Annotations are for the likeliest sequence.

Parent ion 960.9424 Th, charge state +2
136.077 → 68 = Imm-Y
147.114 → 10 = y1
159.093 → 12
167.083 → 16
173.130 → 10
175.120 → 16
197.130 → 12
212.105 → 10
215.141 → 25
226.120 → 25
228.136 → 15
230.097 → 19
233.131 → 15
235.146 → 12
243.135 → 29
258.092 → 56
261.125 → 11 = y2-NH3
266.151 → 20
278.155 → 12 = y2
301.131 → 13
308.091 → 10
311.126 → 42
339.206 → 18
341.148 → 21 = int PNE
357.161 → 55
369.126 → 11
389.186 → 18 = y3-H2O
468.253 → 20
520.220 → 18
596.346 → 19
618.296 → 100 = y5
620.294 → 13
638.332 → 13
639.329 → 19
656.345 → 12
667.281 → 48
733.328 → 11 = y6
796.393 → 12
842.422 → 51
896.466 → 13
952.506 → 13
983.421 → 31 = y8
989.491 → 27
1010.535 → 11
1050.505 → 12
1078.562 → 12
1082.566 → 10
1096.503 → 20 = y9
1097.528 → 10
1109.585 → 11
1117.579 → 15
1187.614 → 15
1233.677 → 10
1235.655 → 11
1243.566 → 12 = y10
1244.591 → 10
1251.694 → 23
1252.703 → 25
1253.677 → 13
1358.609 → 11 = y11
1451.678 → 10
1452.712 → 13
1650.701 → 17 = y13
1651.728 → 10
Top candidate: VK(carb)YEDFLSYDPNEMK (confidence 80%); alternatively (carb)-VKYEDFLSYDPNEMK (confidence 10%)

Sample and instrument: Species listed for the study: Ixodes scapularis and Oryctolagus cuniculus. Sample conditions: extract: urea protein extract, trypsin digest. Protease for the digest: trypsin. Instrument | Q Exactive HF.